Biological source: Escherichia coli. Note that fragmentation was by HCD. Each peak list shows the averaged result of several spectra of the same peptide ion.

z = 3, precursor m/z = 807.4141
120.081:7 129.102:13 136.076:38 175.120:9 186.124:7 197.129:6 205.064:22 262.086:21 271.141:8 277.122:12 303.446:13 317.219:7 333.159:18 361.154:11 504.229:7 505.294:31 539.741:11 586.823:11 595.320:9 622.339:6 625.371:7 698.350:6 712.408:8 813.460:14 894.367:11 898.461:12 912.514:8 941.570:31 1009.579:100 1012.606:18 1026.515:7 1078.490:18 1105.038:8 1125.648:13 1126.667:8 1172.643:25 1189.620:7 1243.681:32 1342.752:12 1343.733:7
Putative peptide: M(+15.99)GGVSLW(+31.99)DLAVAYPVTSHLTVR
Probability correct: 0.99
PTMs: oxidation on M1 and dioxidation on W7
Share of listed intensity explained: 67%
Bond coverage: 13 of 21
From protein: Vitamin B12 transporter BtuB (btuB, P06129)
Residues: 561-582
Assignments: 136.076 [imm(Y)]; 175.120 [y1]; 197.129 [int PV]; 205.064 [b2]; 262.086 [b3]; 333.159 [a4]; 361.154 [b4]; 505.294 [y9^2+]; 586.823 [y10^2+]; 622.339 [y11^2+]; 625.371 [y5]; 712.408 [y6]; 813.460 [y7]; 894.367 [b8]; 912.514 [y8]; 1009.579 [y9]; 1078.490 [b10]; 1172.643 [y10]; 1243.681 [y11]; 1342.752 [y12]; 1343.733 [y12 iso1]